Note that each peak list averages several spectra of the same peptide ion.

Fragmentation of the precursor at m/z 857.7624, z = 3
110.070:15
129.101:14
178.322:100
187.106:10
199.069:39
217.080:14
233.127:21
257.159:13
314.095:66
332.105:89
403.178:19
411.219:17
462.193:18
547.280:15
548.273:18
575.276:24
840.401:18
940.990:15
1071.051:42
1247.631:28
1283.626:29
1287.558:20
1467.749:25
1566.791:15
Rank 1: DTDVPYSNIVALN(deam)EHAAVLHYTK
Confidence: 0.90
Competing matches: nothing close
Modifications: deamidation on N13
Formula: C115H175N29O38
Theoretical neutral mass: 2570.2653 Da
Cleavages seen: 9 of 22
Species: Escherichia coli
Peak annotations:
b3 332.11
b3-H2O 314.10
y19++ 1071.05
b2-H2O 199.07
y11 1283.63
y13 1467.75
PYSNI internal 575.28
y4 548.27
PYSN internal 462.19
y3 411.22
y14 1566.79
y17++ 940.99
immonium H 110.07
b2 217.08
y1-H2O 129.10

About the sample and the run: Material from Escherichia coli was analysed. Fragmentation mode: HCD.